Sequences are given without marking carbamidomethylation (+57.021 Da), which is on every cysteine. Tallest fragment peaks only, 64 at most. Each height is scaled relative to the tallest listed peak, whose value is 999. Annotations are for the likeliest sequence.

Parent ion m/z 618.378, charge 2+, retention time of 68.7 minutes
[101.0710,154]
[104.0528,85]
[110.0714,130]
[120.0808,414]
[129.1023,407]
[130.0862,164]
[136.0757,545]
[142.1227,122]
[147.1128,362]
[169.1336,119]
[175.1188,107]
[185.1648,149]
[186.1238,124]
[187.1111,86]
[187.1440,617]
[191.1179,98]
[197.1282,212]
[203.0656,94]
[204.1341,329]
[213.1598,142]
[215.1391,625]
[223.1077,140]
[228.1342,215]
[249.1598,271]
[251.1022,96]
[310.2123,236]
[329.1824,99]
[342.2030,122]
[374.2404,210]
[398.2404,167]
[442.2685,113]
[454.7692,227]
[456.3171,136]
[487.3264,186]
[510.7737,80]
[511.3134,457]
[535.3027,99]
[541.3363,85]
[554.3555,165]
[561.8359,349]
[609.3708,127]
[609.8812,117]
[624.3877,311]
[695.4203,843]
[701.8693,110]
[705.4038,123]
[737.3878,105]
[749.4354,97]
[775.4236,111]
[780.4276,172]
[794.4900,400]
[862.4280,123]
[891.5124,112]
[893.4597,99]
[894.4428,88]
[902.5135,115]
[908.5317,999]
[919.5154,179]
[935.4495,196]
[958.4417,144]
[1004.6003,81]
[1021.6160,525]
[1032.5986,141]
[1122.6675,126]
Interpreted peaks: 147.1128: y1 | 204.1341: y2 | 374.2404: y4 | 487.3264: y5 | 624.3877: y6 | 695.4203: y7 | 794.4900: y8 | 908.5317: y9 | 454.7692: y9++ | 1021.6160: y10 | 511.3134: y10++ | 1122.6675: y11 | 561.8359: y11++ | 215.1391: b2 | 442.2685: b4 | 541.3363: b5 | 749.4354: b7 | 129.1023: y1-H2O | 130.0862: y1-NH3 | 186.1238: y2-H2O | 187.1111: y2-NH3 | 891.5124: y9-NH3 | 1004.6003: y10-NH3 | 197.1282: b2-H2O | 310.2123: b3-H2O | 902.5135: b9-NH3 | 187.1440: a2 | 609.3708: precursor-H2O++ | 228.1342: IN internal | 329.1824: TIN internal | 398.2404: INVA internal | 110.0714: imm H
Proposed peptides:
  LTINVAHLGLGK - 0.99
Mods: none
Formula: C56H98N16O15
Matched intensity: 65%
Bonds covered: 10 of 11
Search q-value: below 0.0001
Protein: Large ribosomal subunit protein bL25 (rplY, A0A414LI98)
Residues: 145-156
Organism: Bacteroides intestinalis
Measured neutral mass: 1234.741 Da

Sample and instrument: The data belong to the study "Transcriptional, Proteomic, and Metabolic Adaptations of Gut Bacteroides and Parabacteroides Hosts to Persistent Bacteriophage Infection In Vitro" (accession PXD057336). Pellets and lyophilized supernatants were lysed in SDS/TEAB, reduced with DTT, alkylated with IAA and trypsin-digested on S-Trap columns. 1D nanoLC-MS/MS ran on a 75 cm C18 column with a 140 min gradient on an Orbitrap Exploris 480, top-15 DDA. enzyme=trypsin. Run on Orbitrap Exploris 480, fragmented with HCD.